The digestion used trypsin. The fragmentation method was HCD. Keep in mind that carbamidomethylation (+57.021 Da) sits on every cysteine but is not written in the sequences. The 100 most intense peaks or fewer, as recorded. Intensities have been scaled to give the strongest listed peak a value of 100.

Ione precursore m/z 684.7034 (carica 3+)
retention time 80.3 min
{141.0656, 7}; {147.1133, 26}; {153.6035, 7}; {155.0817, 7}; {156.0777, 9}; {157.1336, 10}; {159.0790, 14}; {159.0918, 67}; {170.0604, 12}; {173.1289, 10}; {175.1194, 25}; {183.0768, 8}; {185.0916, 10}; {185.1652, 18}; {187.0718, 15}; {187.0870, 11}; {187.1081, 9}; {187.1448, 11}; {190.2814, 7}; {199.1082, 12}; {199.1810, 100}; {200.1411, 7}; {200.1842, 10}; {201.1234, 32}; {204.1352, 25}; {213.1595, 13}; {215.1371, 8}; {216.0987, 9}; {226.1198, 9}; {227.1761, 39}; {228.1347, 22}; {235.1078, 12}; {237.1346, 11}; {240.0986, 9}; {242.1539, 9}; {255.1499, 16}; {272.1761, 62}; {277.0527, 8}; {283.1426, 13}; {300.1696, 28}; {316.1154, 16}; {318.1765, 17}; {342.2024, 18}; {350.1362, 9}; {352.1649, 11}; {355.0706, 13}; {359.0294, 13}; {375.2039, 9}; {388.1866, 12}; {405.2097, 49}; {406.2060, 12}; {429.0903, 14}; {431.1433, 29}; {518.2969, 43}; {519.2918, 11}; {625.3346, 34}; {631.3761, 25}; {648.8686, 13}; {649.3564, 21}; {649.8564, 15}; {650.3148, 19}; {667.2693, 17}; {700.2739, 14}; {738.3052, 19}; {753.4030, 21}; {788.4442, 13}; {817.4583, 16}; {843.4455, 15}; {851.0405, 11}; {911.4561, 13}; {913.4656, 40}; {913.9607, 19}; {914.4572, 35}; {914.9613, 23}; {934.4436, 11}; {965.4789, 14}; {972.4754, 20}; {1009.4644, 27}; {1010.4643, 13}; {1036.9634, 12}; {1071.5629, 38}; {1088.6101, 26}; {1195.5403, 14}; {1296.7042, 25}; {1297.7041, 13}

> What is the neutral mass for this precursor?
Computed: 2051.088 Da. Method: (m/z − 1.00728) × 3.

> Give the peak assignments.
147.1133 y1 +K, 204.1352 y2 +G, 318.1765 y3 +N, 405.2097 y4 +S, 518.2969 y5 +L, 631.3761 y6 +I, 817.4583 y7 +W, 1088.6101 y10 +SLA, 1296.7042 y12 +HA, 648.8686 y12++, 913.4656 y17++, 227.1761 b2 +LL, 342.2024 b3 +D, 187.1081 y2-NH3, 300.1696 y3-H2O, 388.1866 y4-NH3, 199.1810 a2, 316.1154 int DAE, 352.1649 int DVH, 431.1433 int DAED, 159.0918 immonium W, 200.1842 a2 isotope, 913.9607 y17++ isotope, 914.4572 y17++ 2nd isotope, 914.9613 y17++ 3rd isotope, 1297.7041 y12 isotope

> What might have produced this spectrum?
LLDAEDVHASLAWILSNGK (90%)

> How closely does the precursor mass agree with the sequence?
+9.5 ppm, based on a calculated m/z of 684.6969.

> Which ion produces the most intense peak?
m/z 199.1810 is labelled a2, which refers to the first 2 residues (LL), charge 1+, minus CO.